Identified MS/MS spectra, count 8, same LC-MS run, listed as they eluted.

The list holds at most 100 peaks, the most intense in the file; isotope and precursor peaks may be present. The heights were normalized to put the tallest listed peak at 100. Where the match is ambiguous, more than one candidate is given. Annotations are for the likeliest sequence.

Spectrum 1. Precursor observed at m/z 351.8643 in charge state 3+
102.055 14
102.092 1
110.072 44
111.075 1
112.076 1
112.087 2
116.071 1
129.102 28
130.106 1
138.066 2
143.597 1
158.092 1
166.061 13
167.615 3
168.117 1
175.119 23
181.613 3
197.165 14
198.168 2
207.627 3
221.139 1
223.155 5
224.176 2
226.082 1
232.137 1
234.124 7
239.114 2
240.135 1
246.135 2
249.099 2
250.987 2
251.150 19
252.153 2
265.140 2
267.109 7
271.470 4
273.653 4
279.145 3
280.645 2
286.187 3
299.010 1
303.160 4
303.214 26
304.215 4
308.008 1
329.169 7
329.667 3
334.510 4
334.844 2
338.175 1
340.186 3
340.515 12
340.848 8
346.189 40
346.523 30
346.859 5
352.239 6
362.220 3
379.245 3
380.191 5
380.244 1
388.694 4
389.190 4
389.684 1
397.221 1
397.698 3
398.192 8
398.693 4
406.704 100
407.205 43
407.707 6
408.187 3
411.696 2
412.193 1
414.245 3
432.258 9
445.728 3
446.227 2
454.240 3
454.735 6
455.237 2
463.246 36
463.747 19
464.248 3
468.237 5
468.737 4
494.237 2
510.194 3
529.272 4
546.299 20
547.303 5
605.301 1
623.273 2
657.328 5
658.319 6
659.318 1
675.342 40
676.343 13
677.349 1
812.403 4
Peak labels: 175.12 y1 +R | 303.21 y2 +K | 432.26 y3 +E | 546.30 y4 +N | 273.65 y4²⁺ | 675.34 y5 +E | 338.18 y5²⁺ | 812.40 y6 +H | 406.70 y6²⁺ | 271.47 y6³⁺ | 463.25 y7²⁺ +I | 379.25 b3 +KIH | 158.09 y1-NH3 | 286.19 y2-NH3 | 143.60 y2-NH3²⁺ | 414.25 y3-H2O | 207.63 y3-H2O²⁺ | 529.27 y4-NH3 | 265.14 y4-NH3²⁺ | 657.33 y5-H2O | 658.32 y5-NH3 | 329.17 y5-H2O²⁺ | 397.70 y6-H2O²⁺ | 398.19 y6-NH3²⁺ | 454.24 y7-H2O²⁺ | 454.74 y7-NH3²⁺ | 224.18 b2-H2O | 362.22 b3-NH3 | 181.61 b3-NH3²⁺ | 246.14 b4-NH3²⁺ | 605.30 b5-NH3 | 346.19 parent-NH3³⁺ | 223.16 int. IH-CO | 239.11 int. HE-CO | 249.10 int. HE-H2O | 251.15 int. IH | 267.11 int. HE | 380.19 int. IHE | 494.24 int. IHEN | 510.19 int. HENE | 102.06 immonium E | 110.07 immonium H | 112.09 immonium R-NH3 | 111.08 immonium H+i | 252.15 int. IH+i | 304.22 y2+i | 329.67 y5-H2O²⁺+i | 346.52 parent-NH3³⁺+i | 346.86 parent-NH3³⁺+2i | 380.24 b3+i | 398.69 y6-NH3²⁺+i | 407.21 y6²⁺+i | 407.71 y6²⁺+2i | 455.24 y7-NH3²⁺+i | 463.75 y7²⁺+i | 464.25 y7²⁺+2i | 547.30 y4+i | 659.32 y5-NH3+i | 676.34 y5+i | 677.35 y5+2i
Top hit: KIHENEKR
Confidence in the match: high
Share of listed intensity explained: 80%

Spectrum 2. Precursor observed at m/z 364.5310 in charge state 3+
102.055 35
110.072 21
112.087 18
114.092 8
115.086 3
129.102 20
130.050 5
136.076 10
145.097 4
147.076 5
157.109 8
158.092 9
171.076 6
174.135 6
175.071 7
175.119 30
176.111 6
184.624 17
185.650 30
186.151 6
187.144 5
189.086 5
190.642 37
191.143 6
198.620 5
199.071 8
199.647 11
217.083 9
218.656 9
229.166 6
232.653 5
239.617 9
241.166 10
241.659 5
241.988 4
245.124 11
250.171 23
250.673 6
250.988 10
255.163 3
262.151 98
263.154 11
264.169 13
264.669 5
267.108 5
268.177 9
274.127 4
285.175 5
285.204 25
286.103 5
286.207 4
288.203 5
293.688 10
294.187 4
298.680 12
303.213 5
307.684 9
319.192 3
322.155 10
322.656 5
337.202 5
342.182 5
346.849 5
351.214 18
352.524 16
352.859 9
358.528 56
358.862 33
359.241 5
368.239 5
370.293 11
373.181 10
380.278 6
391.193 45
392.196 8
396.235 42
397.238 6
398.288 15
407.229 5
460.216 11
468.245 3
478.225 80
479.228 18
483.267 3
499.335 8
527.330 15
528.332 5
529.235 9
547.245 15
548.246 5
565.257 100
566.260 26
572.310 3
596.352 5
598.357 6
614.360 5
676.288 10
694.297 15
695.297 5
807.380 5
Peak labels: 175.12 y1 +R | 262.15 y2 +S | 391.19 y3 +E | 478.23 y4 +S | 239.62 y4²⁺ | 565.26 y5 +S | 694.30 y6 +E | 807.38 y7 +L | 468.25 y8²⁺ +K | 285.20 b2 +RK | 398.29 b3 +L | 199.65 b3²⁺ | 527.33 b4 +E | 264.17 b4²⁺ | 614.36 b5 +S | 307.68 b5²⁺ | 157.11 y1-H2O | 158.09 y1-NH3 | 245.12 y2-NH3 | 373.18 y3-H2O | 460.22 y4-H2O | 547.25 y5-H2O | 274.13 y5-H2O²⁺ | 676.29 y6-H2O | 268.18 b2-NH3 | 380.28 b3-H2O | 190.64 b3-H2O²⁺ | 255.16 b4-H2O²⁺ | 596.35 b5-H2O | 298.68 b5-H2O²⁺ | 370.29 a3 | 499.34 a4 | 358.53 parent-H2O³⁺ | 147.08 int. SS-CO | 175.07 int. SS | 189.09 int. ES-CO | 199.07 int. ES-H2O | 217.08 int. ES | 102.06 immonium E | 112.09 immonium R-NH3 | 191.14 b3-H2O²⁺+i | 263.15 y2+i | 264.67 b4²⁺+i | 286.21 b2+i | 358.86 parent-H2O³⁺+i | 392.20 y3+i | 479.23 y4+i | 528.33 b4+i | 548.25 y5-H2O+i | 566.26 y5+i | 695.30 y6+i
Top hit: RKLESSESR
Confidence in the match: high
Share of listed intensity explained: 68%

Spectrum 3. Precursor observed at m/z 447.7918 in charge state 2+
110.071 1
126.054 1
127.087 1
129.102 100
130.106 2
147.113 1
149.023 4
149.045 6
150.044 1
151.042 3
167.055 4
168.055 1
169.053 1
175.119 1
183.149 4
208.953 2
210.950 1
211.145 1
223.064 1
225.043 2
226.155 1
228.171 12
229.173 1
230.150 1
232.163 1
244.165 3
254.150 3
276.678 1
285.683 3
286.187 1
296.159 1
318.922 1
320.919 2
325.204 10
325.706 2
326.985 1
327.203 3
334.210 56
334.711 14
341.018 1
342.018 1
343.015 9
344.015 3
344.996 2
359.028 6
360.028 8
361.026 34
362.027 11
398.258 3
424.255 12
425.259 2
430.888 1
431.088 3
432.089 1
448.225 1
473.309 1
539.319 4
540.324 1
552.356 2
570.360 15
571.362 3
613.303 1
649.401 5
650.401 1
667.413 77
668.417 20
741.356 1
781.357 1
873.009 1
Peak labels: 147.11 y1 +K | 244.17 y2 +P | 473.31 y4 +TK | 570.36 y5 +P | 285.68 y5²⁺ | 667.41 y6 +P | 334.21 y6²⁺ | 398.26 y7²⁺ +K | 228.17 b2 +VK | 129.10 y1-H2O | 226.16 y2-H2O | 552.36 y5-H2O | 276.68 y5-H2O²⁺ | 649.40 y6-H2O | 325.20 y6-H2O²⁺ | 211.15 b2-NH3 | 230.15 int. TK | 296.16 int. PPT | 327.20 int. PTK | 424.26 int. KPPT | 130.11 y1-H2O+i | 229.17 b2+i | 286.19 y5²⁺+i | 325.71 y6-H2O²⁺+i | 334.71 y6²⁺+i | 425.26 int. KPPT+i | 571.36 y5+i | 650.40 y6-H2O+i | 668.42 y6+i
Top hit: VKPPTKPK
Confidence in the match: fairly high
Share of listed intensity explained: 74%

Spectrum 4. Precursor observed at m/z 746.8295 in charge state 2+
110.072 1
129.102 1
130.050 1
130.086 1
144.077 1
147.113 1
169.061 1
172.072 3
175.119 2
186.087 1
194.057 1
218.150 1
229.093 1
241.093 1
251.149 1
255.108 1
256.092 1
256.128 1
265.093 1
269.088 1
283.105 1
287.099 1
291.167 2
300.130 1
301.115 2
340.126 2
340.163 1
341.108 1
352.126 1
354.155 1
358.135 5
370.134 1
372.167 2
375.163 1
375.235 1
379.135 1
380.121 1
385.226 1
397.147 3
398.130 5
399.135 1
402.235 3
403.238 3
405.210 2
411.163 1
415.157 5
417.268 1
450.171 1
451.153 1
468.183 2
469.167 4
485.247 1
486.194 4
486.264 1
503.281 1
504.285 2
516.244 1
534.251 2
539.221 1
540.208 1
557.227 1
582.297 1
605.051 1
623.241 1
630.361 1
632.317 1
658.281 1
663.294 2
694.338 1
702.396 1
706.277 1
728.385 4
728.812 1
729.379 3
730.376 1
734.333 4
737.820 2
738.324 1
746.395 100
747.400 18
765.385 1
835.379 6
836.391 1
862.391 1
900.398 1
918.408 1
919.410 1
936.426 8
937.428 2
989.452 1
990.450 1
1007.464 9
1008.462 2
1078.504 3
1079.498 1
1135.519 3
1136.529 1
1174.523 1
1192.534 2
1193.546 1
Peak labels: 147.11 y1 +K | 291.17 y3 +GS | 405.21 y4 +N | 534.25 y5 +E | 663.29 y6 +E | 734.33 y7 +A | 835.38 y8 +T | 936.43 y9 +T | 1007.46 y10 +A | 1078.50 y11 +A | 1135.52 y12 +G | 1192.53 y13 +G | 130.05 b1 +[+42.0106]-S | 301.12 b3 +GN | 358.14 b4 +G | 415.16 b5 +G | 486.19 b6 +A | 557.23 b7 +A | 658.28 b8 +T | 129.10 y1-H2O | 130.09 y1-NH3 | 516.24 y5-H2O | 918.41 y9-H2O | 989.45 y10-H2O | 1174.52 y13-H2O | 169.06 b2-H2O | 283.11 b3-H2O | 340.13 b4-H2O | 341.11 b4-NH3 | 397.15 b5-H2O | 398.13 b5-NH3 | 468.18 b6-H2O | 469.17 b6-NH3 | 539.22 b7-H2O | 540.21 b7-NH3 | 737.82 parent-H2O²⁺ | 144.08 int. GN-CO | 172.07 int. GN | 186.09 int. GGA | 229.09 int. GNG | 300.13 int. NGGA | 399.14 b5-NH3+i | 738.32 parent-H2O²⁺+i | 919.41 y9-H2O+i | 937.43 y9+i | 990.45 y10-H2O+i | 1008.46 y10+i | 1079.50 y11+i | 1136.53 y12+i | 1193.55 y13+i
Top hit: [+42.0106]-SGNGGAATTAEENGSK
Confidence in the match: high
Share of listed intensity explained: 38%

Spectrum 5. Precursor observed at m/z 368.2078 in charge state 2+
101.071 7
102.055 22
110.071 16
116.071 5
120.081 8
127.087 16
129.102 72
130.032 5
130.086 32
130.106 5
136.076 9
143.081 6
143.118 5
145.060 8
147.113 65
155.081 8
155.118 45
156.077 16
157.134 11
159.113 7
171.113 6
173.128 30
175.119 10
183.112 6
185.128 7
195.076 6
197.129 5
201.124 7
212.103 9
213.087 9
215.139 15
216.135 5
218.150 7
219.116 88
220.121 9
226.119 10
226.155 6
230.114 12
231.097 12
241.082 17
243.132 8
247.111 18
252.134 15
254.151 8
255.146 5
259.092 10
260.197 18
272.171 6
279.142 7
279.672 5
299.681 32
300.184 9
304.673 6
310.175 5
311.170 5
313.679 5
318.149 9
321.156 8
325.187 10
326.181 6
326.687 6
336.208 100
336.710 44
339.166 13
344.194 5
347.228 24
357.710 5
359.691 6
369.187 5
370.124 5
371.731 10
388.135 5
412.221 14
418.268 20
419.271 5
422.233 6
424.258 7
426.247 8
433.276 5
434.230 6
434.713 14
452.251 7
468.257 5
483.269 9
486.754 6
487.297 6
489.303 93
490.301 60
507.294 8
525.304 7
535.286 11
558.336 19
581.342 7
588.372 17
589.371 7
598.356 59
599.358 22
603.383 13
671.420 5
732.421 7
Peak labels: 147.11 y1 +K | 260.20 y2 +I | 347.23 y3 +S | 418.27 y4 +A | 489.30 y5 +A | 588.37 y6 +V | 247.11 b2 +M[+15.9949]V | 318.15 b3 +A | 129.10 y1-H2O | 130.09 y1-NH3 | 201.12 y4-NH3²⁺ | 183.11 b2-CH4SO | 254.15 b3-CH4SO | 325.19 b4-CH4SO | 412.22 b5-CH4SO | 525.30 b6-CH4SO | 219.12 a2 | 336.21 parent-CH4SO²⁺ | 359.69 parent-NH3²⁺ | 212.10 int. AAS-H2O | 230.11 int. AAS | 130.11 y1-H2O+i | 220.12 a2+i | 336.71 parent-CH4SO²⁺+i | 419.27 y4+i | 589.37 y6+i
Top hit: M[+15.9949]VAASIK
Confidence in the match: high
Share of listed intensity explained: 47%

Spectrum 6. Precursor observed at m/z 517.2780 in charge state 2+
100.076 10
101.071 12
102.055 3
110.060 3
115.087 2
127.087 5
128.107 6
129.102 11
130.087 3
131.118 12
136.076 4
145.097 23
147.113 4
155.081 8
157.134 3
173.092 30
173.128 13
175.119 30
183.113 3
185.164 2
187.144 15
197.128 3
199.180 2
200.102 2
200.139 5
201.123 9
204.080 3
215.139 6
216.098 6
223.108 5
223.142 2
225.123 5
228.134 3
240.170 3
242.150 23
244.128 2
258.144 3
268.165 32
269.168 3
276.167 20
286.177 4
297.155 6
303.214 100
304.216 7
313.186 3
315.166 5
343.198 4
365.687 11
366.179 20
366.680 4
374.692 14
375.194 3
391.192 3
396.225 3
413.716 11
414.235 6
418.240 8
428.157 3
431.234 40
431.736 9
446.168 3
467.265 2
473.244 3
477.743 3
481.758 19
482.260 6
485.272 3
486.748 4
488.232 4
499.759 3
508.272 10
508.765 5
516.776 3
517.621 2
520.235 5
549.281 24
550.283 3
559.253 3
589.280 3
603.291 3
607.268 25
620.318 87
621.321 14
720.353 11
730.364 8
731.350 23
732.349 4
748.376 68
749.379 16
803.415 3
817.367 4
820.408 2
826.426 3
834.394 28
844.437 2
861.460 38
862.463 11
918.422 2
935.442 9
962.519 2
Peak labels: 175.12 y1 +R | 303.21 y2 +K | 418.24 y3 +D | 549.28 y4 +M | 620.32 y5 +A | 748.38 y6 +Q | 374.69 y6²⁺ | 861.46 y7 +L | 431.23 y7²⁺ | 481.76 y8²⁺ +T | 173.09 b2 +AT | 286.18 b3 +L | 414.24 b4 +Q | 485.27 b5 +A | 603.29 y5-NH3 | 730.36 y6-H2O | 365.69 y6-H2O²⁺ | 366.18 y6-NH3²⁺ | 844.44 y7-NH3 | 473.24 y8-NH3²⁺ | 155.08 b2-H2O | 268.17 b3-H2O | 396.23 b4-H2O | 467.27 b5-H2O | 145.10 a2 | 508.27 parent-H2O²⁺ | 508.77 parent-NH3²⁺ | 187.14 int. TL-CO | 197.13 int. TL-H2O | 200.10 int. QA | 215.14 int. TL | 242.15 int. LQ | 244.13 int. DK | 313.19 int. LQA | 343.20 int. TLQ | 446.17 int. QAMD | 101.07 immonium Q | 269.17 b3-H2O+i | 304.22 y2+i | 366.68 y6-NH3²⁺+i | 375.19 y6²⁺+i | 431.74 y7²⁺+i | 482.26 y8²⁺+i | 550.28 y4+i | 621.32 y5+i | 749.38 y6+i | 862.46 y7+i
Top hit: ATLQAMDKR
Confidence in the match: high
Share of listed intensity explained: 70%
Probable second peptide in the scan: VTNLSEDTR/2 at m/z 517.76, with 201.12 b2 | 276.17 y2 | 315.17 b3 | 391.19 y3 | 520.24 y4 | 607.27 y5 | 720.35 y6 | 834.39 y7 | 935.44 y8

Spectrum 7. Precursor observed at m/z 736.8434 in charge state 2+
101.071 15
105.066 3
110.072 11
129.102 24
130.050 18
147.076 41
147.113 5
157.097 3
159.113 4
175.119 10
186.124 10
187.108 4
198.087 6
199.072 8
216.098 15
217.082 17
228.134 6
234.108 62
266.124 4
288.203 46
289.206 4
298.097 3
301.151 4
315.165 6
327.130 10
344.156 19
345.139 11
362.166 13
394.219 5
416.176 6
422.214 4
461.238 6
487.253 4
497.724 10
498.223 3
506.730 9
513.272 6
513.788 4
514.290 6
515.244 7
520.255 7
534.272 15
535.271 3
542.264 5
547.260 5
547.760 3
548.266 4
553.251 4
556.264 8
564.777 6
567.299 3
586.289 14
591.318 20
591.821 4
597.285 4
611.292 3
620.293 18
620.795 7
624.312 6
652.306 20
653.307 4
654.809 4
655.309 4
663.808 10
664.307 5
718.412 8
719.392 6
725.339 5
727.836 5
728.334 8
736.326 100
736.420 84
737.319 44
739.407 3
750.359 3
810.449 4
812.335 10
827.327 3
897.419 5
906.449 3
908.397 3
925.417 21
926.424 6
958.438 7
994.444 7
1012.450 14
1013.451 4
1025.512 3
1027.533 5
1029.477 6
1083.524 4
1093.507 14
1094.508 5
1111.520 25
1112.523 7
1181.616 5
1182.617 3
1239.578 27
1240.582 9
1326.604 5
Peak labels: 147.08 y1 +Q | 234.11 y2 +S | 362.17 y3 +Q | 461.24 y4 +V | 958.44 y8 | 186.12 b2 +GK | 301.15 b3 +D | 416.18 b4 +D | 515.24 b5 +V | 652.31 b6 +H | 812.34 b7 +C[+57.0215] | 925.42 b8 +L | 1012.45 b9 +S | 506.73 b9²⁺ | 1111.52 b10 +V | 556.26 b10²⁺ | 1239.58 b11 +Q | 620.29 b11²⁺ | 1326.60 b12 +S | 663.81 b12²⁺ | 130.05 y1-NH3 | 216.10 y2-H2O | 217.08 y2-NH3 | 344.16 y3-H2O | 345.14 y3-NH3 | 520.26 y9-H2O²⁺ | 908.40 b8-NH3 | 994.44 b9-H2O | 497.72 b9-H2O²⁺ | 1093.51 b10-H2O | 547.26 b10-H2O²⁺ | 611.29 b11-H2O²⁺ | 654.81 b12-H2O²⁺ | 487.25 a5 | 624.31 a6 | 897.42 a8 | 1083.52 a10 | 727.84 parent-H2O²⁺ | 728.33 parent-NH3²⁺ | 159.11 int. SV-CO | 187.11 int. SV | 228.13 int. VQ | 298.10 int. HC[+57.0215] | 315.17 int. SVQ | 101.07 immonium Q | 110.07 immonium H | 498.22 b9-H2O²⁺+i | 547.76 b10-H2O²⁺+i | 548.27 b10-H2O²⁺+2i | 620.80 b11²⁺+i | 653.31 b6+i | 655.31 b12-H2O²⁺+i | 664.31 b12²⁺+i | 926.42 b8+i | 1013.45 b9+i | 1094.51 b10-H2O+i | 1112.52 b10+i | 1240.58 b11+i
Top hit: GKDDVHC[+57.0215]LSVQSQ
Confidence in the match: high
Share of listed intensity explained: 54%

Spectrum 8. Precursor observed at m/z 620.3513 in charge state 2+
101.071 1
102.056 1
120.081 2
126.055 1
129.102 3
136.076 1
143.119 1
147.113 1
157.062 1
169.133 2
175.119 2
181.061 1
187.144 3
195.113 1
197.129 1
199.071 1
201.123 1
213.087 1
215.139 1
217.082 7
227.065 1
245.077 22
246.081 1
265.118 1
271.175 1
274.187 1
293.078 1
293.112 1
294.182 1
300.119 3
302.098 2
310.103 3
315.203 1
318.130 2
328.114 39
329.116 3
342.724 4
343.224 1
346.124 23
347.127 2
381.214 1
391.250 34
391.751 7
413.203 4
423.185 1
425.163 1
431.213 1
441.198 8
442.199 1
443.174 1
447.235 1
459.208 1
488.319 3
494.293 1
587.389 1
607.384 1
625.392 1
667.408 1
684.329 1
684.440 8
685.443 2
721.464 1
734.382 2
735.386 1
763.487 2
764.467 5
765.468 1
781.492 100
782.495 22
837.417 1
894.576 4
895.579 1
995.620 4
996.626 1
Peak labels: 175.12 y1 +R | 488.32 y4 +SLL | 587.39 y5 +V | 684.44 y6 +P | 342.72 y6²⁺ | 781.49 y7 +P | 391.25 y7²⁺ | 894.58 y8 +I | 995.62 y9 +T | 245.08 b2 +DE | 346.12 b3 +T | 459.21 b4 +I | 271.18 y2-NH3 | 667.41 y6-NH3 | 763.49 y7-H2O | 764.47 y7-NH3 | 227.07 b2-H2O | 328.11 b3-H2O | 441.20 b4-H2O | 217.08 a2 | 318.13 a3 | 431.21 a4 | 169.13 int. PV-CO | 187.14 int. TI-CO | 195.11 int. PP | 197.13 int. PV | 201.12 int. SL | 215.14 int. TI | 294.18 int. PPV | 381.21 int. PPVS | 494.29 int. PPVSL | 607.38 int. PPVSLL | 102.06 immonium E | 246.08 b2+i | 329.12 b3-H2O+i | 343.22 y6²⁺+i | 347.13 b3+i | 391.75 y7²⁺+i | 442.20 b4-H2O+i | 685.44 y6+i | 765.47 y7-NH3+i | 782.50 y7+i | 895.58 y8+i | 996.63 y9+i
Top hit: DETIPPVSLLR
Confidence in the match: high
Share of listed intensity explained: 91%

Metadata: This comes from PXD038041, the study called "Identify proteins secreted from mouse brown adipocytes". Material from Mus musculus was analysed. The study looked for proteins secreted by brown adipocytes that could drive browning of white fat. Serum-free conditioned medium from differentiated immortalized mouse brown adipocytes was concentrated and profiled by gel-based LC-MS/MS proteomics to catalogue secreted proteins. Serum-free conditioned medium (24 h) concentrated with 3-kDa filter; 10 µg SDS-PAGE, <40 kDa region cut into ten bands, in-gel trypsin digestion; nanoLC-MS/MS on Q Exactive, data-dependent top-15. Sample details: strain: immortalized brown preadipocytes; material: conditioned medium of differentiated brown adipocytes; medium: serum-free medium, 24 h; extract: 3-kDa concentrated secreted proteins, in-gel tryptic digest. Peptides were generated by digestion with trypsin. Acquisition instrument: Q Exactive.